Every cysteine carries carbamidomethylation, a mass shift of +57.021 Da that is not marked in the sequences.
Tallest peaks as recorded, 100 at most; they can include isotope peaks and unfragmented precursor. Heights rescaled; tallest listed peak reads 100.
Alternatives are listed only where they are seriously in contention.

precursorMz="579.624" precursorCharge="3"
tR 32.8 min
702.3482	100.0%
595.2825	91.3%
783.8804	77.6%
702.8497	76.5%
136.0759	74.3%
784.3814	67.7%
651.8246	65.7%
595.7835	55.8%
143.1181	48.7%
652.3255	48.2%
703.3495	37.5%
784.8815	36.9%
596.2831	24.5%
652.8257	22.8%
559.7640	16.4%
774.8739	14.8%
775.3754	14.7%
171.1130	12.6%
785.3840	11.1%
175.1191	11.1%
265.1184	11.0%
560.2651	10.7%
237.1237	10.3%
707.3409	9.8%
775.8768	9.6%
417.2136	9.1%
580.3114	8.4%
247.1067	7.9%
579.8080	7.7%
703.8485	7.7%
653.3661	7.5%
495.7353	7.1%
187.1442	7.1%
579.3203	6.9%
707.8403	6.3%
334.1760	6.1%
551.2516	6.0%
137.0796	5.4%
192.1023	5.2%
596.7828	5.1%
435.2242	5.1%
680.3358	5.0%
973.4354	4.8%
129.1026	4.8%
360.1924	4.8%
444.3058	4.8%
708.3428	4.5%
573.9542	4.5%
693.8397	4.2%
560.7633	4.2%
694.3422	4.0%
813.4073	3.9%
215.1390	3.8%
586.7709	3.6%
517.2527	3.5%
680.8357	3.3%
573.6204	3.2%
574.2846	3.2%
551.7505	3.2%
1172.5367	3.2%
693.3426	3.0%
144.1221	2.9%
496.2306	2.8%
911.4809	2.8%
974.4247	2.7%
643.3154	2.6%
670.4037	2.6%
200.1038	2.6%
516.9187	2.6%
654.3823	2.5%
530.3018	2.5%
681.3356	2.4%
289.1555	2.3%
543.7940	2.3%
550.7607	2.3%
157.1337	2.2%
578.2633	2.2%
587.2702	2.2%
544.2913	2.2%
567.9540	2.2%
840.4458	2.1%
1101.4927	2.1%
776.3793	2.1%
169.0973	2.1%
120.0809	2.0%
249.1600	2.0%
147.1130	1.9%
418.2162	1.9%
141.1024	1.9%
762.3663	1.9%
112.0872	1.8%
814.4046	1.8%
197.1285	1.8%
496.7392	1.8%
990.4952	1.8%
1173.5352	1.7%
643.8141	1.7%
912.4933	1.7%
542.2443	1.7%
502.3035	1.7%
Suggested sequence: GLYTIAQCCPELRR [99%]
Molecular formula: C73H121N23O22S2 | Theoretical neutral mass: 1735.8498 Da | Backbone bonds with an ion: 9 of 13
Matched peaks: 702.3482 y11^2, 595.2825 y9^2, 783.8804 y12^2, 702.8497 y11^2 isotope, 136.0759 imm(Y), 784.3814 y12^2 isotope, 651.8246 y10^2, 595.7835 y9^2 isotope, 143.1181 a2, 652.3255 y10^2 isotope, 703.3495 y11^2 2nd isotope, 784.8815 y12^2 2nd isotope, 596.2831 y9^2 2nd isotope, 652.8257 y10^2 2nd isotope, 559.7640 y8^2, 774.8739 y12-H2O^2, 775.3754 y12-H2O^2 isotope, 171.1130 b2, 785.3840 y12^2 3rd isotope, 175.1191 y1, 265.1184 int(YT), 560.2651 y8^2 isotope, 237.1237 int(YT-CO), 775.8768 y12-H2O^2 2nd isotope, 417.2136 b4-H2O, 247.1067 int(YT-H2O), 703.8485 y11^2 3rd isotope, 495.7353 y7^2, 187.1442 int(TI-CO), 334.1760 b3, 551.2516 y8-NH3^2, 137.0796 imm(Y) isotope, 596.7828 y9^2 3rd isotope, 435.2242 b4, 973.4354 y7-NH3, 444.3058 y3, 573.9542 p-NH3^3, 693.8397 y11-NH3^2, 560.7633 y8^2 2nd isotope, 694.3422 y11-NH3^2 isotope, 813.4073 y6-NH3, 215.1390 int(TI), 586.7709 y9-NH3^2, 573.6204 p-H2O^3, 574.2846 p-NH3^3 isotope, 551.7505 y8-NH3^2 isotope, 1172.5367 y9-NH3, 693.3426 y11-H2O^2, 144.1221 a2 isotope, 643.3154 y10-NH3^2, 670.4037 y5, 200.1038 int(AQ), 530.3018 b5-H2O, 550.7607 y8-H2O^2, 587.2702 y9-NH3^2 isotope, 1101.4927 y8-NH3, 776.3793 y12-H2O^2 3rd isotope, 418.2162 b4-H2O isotope, 112.0872 imm(R-NH3), 814.4046 y6-NH3 isotope, 197.1285 int(TI-H2O), 1173.5352 y9-NH3 isotope, 643.8141 y10-NH3^2 isotope

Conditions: Sample conditions: run type: standard. How were the ions fragmented? By HCD. Sample: chemically synthesised peptides.